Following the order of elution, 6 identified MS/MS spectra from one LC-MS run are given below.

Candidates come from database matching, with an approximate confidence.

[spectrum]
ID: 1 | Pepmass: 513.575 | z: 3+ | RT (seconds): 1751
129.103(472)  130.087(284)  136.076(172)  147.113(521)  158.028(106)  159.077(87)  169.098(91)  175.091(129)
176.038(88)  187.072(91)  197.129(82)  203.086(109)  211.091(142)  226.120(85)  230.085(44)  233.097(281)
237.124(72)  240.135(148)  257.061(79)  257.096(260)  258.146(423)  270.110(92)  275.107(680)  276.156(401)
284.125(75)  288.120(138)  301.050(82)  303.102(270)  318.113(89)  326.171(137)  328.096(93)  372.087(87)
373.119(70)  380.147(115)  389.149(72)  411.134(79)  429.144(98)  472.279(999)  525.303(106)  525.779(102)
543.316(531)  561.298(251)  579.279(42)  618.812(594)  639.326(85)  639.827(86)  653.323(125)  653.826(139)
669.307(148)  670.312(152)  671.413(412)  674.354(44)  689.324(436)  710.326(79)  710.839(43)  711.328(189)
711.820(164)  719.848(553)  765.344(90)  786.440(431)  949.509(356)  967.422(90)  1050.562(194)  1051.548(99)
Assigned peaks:
y1-H2O	129.103
y1-NH3	130.087
immonium Y	136.076
y1	147.113
internal DA-CO	159.077
internal AP	169.098
internal DA	187.072
internal PV	197.129
y2-H2O	258.146
internal DAT-H2O	270.110
y2	276.156
internal DAT	288.120
internal PVE	326.171
internal TYD	380.147
y4	472.279
y5-H2O	525.303
y9²⁺	525.779
y5	543.316
y10²⁺	561.298
y11²⁺	618.812
y6	671.413
y7	786.440
y8	949.509
Leading candidate: (carb)-VC(cam)DATYDKAPVEK
Chance of being right: 90%

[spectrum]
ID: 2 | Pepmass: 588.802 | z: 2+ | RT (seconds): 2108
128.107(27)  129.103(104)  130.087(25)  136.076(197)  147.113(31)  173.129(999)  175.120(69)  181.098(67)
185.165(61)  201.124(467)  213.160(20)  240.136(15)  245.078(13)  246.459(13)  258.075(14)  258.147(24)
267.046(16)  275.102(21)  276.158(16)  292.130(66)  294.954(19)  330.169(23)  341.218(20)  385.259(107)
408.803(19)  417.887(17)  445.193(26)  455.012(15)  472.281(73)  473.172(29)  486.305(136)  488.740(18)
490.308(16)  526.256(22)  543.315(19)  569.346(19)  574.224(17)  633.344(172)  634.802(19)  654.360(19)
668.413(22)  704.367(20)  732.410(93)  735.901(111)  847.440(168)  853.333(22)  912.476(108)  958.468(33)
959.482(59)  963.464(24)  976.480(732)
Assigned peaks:
a2	173.129
y1	175.120
b2	201.124
internal ED	245.078
b3	330.169
y3	385.259
b4	445.193
y4	486.305
y8²⁺	488.740
b5-H2O	526.256
y5-CH4SO	569.346
y5	633.344
y6-CH4SO	668.413
y6	732.410
y7	847.440
y8-CH4SO	912.476
y8-H2O	958.468
y8	976.480
Leading candidate: TVEDVM(ox)TPLR
Chance of being right: 99%

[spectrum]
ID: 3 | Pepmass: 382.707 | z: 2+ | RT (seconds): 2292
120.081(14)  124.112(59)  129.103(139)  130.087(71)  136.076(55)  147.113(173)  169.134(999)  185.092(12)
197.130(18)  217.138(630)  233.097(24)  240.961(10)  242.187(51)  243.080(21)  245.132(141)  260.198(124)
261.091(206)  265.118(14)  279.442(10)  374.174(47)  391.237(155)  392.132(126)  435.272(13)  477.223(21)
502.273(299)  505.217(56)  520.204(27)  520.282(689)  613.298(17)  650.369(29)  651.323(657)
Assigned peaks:
y1-H2O	129.103
y1-NH3	130.087
y1	147.113
a2	217.138
internal ME-CO	233.097
y2-H2O	242.187
internal ME-H2O	243.080
b2	245.132
y2	260.198
internal ME	261.091
b3	374.174
y3	391.237
internal MEM	392.132
a4	477.223
y4-H2O	502.273
b4	505.217
y4	520.282
y5	651.323
Leading candidate: LMEMLK
Chance of being right: 99%

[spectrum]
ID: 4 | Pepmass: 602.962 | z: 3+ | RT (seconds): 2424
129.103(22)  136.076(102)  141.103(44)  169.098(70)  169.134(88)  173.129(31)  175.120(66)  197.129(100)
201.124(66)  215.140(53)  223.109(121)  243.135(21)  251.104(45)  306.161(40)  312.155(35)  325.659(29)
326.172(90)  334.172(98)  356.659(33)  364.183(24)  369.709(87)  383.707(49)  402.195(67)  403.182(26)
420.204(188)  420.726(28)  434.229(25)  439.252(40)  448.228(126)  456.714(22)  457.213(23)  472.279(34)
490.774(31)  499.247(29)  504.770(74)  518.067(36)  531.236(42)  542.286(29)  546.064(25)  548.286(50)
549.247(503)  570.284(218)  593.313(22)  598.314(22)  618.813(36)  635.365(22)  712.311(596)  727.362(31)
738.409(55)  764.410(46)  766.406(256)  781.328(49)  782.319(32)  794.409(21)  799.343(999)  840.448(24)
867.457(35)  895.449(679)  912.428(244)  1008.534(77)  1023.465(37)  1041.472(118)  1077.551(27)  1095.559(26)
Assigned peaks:
immonium Y	136.076
internal PA-CO	141.103
internal PA	169.098
internal PV-CO	169.134
internal IS-CO	173.129
y1	175.120
internal PV	197.129
internal IS	201.124
internal EI-CO	215.140
internal SY-CO	223.109
internal EI	243.135
internal SY	251.104
y2	306.161
b6-NH3²⁺	325.659
internal PVE	326.172
b6²⁺	334.172
y5²⁺	356.659
b7²⁺	383.707
b3	402.195
y3-NH3	403.182
y3	420.204
b8²⁺	448.228
y7²⁺	456.714
y7²⁺+i	457.213
b4	499.247
b9²⁺	504.770
y4-H2O	531.236
a5	542.286
b10²⁺	548.286
y4	549.247
b5	570.284
y5	712.311
a7	738.409
b7	766.406
y6-H2O	781.328
y6-NH3	782.319
y6	799.343
a8	867.457
b8	895.449
y7	912.428
b9	1008.534
y8-H2O	1023.465
y8	1041.472
b10-H2O	1077.551
b10	1095.559
Leading candidate: MNRPAPVEISYENMR
Chance of being right: 99%

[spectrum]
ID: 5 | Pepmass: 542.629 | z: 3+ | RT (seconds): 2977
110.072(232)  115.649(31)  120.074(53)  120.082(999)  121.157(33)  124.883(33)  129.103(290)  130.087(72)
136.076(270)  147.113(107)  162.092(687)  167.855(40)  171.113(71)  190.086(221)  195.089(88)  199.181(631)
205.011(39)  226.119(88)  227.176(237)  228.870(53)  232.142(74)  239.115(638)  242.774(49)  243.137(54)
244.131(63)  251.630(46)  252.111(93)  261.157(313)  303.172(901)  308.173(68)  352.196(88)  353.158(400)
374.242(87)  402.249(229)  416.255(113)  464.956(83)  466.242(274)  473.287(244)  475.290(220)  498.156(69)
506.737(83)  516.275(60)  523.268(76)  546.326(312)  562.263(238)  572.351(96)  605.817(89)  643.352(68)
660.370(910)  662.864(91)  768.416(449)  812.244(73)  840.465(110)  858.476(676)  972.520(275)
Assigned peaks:
immonium H	110.072
immonium F	120.082
y1-H2O	129.103
y1-NH3	130.087
y1	147.113
a1	162.092
b1	190.086
internal LI-CO	199.181
internal LI	227.176
internal TH	239.115
y2-NH3	244.131
internal HN	252.111
y2	261.157
b2	303.172
internal THN	353.158
y3	374.242
b3	416.255
internal ITHN	466.242
y4	475.290
y5	546.326
y11²⁺	605.817
y6-NH3	643.352
y6	660.370
b6	768.416
y8-H2O	840.465
y8	858.476
y9	972.520
Leading candidate: (ac)-FLITHNPTNATLNK
Chance of being right: 99%

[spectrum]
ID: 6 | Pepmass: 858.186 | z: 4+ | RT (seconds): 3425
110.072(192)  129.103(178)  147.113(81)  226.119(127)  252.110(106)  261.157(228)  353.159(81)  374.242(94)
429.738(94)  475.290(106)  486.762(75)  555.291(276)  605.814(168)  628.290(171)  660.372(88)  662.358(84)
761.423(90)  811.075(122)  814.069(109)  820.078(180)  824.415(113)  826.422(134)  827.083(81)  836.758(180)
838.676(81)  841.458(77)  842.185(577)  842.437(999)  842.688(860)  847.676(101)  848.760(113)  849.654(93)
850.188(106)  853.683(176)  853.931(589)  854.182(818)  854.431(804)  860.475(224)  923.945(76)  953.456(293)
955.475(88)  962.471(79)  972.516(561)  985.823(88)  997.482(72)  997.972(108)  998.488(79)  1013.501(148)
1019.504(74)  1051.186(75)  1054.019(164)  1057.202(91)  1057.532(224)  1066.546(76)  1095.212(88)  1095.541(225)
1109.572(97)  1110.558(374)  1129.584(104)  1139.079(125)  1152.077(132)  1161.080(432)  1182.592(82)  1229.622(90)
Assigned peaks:
immonium H	110.072
y1-H2O	129.103
y1	147.113
internal HN	252.110
y2	261.157
internal THN	353.159
y3	374.242
y8²⁺	429.738
y4	475.290
y9²⁺	486.762
y10²⁺	555.291
y11²⁺	605.814
b5	628.290
y6	660.372
y12²⁺	662.358
y7	761.423
b20³⁺	820.078
b7	824.415
y21³⁺	826.422
y8-NH3	841.458
parent-CH4SO⁴⁺	842.185
parent-CH4SO⁴⁺+i	842.437
parent-CH4SO⁴⁺+2i	842.688
parent-H2O⁴⁺	853.683
parent-NH3⁴⁺	853.931
parent-NH3⁴⁺+i	854.182
parent-NH3⁴⁺+2i	854.431
b15²⁺	923.945
b8	953.456
y9	972.516
b25³⁺	985.823
b16²⁺	997.482
b26³⁺	1019.504
b17²⁺	1054.019
b27³⁺	1057.202
b27³⁺+i	1057.532
b9	1066.546
b28³⁺	1095.212
b28³⁺+i	1095.541
y10	1109.572
b18²⁺	1110.558
y19²⁺	1139.079
b19-H2O²⁺	1152.077
b19²⁺	1161.080
y20²⁺	1182.592
b20²⁺	1229.622
Leading candidate: (ac)-M(ox)NRPAPVEISYENMRFLITHNPTNATLNK
Chance of being right: 99%

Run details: Sample species: Homo sapiens. Protein digestion was performed with trypsin. Note that fragmentation was by HCD.